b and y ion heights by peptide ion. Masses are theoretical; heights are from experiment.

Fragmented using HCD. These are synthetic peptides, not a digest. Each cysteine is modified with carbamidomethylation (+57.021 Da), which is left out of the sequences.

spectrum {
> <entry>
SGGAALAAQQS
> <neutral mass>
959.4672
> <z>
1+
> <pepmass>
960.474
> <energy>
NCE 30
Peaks
(202.082,5) (b3)
(234.108,31) (y2)
(273.119,20) (b4)
(344.156,100) (b5)
(362.167,16) (y3)
(433.204,9) (y4)
(457.241,58) (b6)
(504.241,9) (y5)
(528.278,71) (b7)
(599.315,42) (b8)
(617.325,7) (y6)
(688.362,2) (y7)
(727.373,15) (b9)
(855.432,10) (b10)
}

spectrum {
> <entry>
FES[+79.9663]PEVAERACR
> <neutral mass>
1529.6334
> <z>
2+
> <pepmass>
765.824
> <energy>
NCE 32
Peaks
(175.119,11) (y1)
(277.118,3) (b2)
(381.687,5) (y6 2+)
(406.187,4) (y3)
(431.222,15) (y7 2+)
(444.117,2) (b3)
(544.269,100) (y9 2+)
(562.288,7) (y4)
(627.768,3) (y10 2+)
(670.212,2) (b5)
(762.368,6) (y6)
(861.436,4) (y7)
(1087.531,5) (y9)
}

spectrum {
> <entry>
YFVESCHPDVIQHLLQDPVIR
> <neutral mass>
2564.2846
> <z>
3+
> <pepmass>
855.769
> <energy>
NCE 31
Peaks
(175.119,18) (y1)
(311.139,42) (b2)
(410.207,7) (b3)
(484.324,100) (y4)
(539.250,2) (b4)
(545.822,6) (y9 2+)
(599.351,6) (y5)
(715.928,3) (y12 2+)
(727.410,17) (y6)
(806.864,8) (b13 2+)
(821.967,17) (y14 2+)
(840.494,38) (y7)
(863.406,7) (b14 2+)
(890.497,9) (y15 2+)
(919.948,2) (b15 2+)
(923.372,7) (b7)
(953.578,24) (y8)
(970.512,3) (y16 2+)
(983.978,3) (b16 2+)
(1014.028,9) (y17 2+)
(1041.491,5) (b17 2+)
(1078.549,12) (y18 2+)
(1090.637,15) (y9)
(1128.084,13) (y19 2+)
(1201.618,4) (y20 2+)
(1218.695,5) (y10)
(1331.779,4) (y11)
(1347.604,5) (b11)
(1475.662,12) (b12)
(1642.927,5) (y14)
}

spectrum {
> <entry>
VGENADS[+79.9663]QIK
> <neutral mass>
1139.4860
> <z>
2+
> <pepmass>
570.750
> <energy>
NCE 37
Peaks
(147.113,100) (y1)
(157.097,79) (b2)
(260.197,24) (y2)
(388.255,16) (y3)
(741.318,29) (y6)
(855.361,14) (y7)
(1041.425,27) (y9)
}

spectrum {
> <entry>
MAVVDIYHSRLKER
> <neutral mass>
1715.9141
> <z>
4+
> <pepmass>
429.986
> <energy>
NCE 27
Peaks
(175.119,4) (y1)
(203.085,11) (b2)
(302.153,2) (b3)
(309.182,2) (y7 3+)
(363.537,2) (y8 3+)
(394.741,5) (y6 2+)
(401.232,7) (y9 3+)
(439.574,5) (y10 3+)
(463.270,16) (y7 2+)
(472.597,22) (y11 3+)
(505.619,12) (y12 3+)
(529.298,11) (y13 3+)
(544.802,23) (y8 2+)
(601.344,29) (y9 2+)
(658.857,100) (y10 2+)
(708.391,82) (y11 2+)
(757.926,2) (y12 2+)
}

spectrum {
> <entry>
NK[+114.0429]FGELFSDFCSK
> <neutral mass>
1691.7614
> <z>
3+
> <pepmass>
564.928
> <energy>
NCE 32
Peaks
(147.113,13) (y1)
(234.145,16) (y2)
(357.188,17) (b2)
(394.175,19) (y3)
(402.206,2) (b6 2+)
(445.689,4) (y7 2+)
(504.257,8) (b3)
(541.244,37) (y4)
(561.278,4) (b4)
(656.271,33) (y5)
(690.321,31) (b5)
(743.303,100) (y6)
(803.405,43) (b6)
(890.371,35) (y7)
(950.473,4) (b7)
(1003.455,5) (y8)
(1189.519,3) (y10)
}

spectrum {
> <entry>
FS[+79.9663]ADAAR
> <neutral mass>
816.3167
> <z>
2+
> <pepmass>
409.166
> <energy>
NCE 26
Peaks
(175.119,20) (y1)
(216.614,2) (y4 2+)
(246.156,16) (y2)
(252.132,1) (y5 2+)
(315.074,27) (b2)
(317.193,84) (y3)
(432.220,100) (y4)
(501.138,2) (b4)
(503.257,93) (y5)
(670.256,39) (y6)
}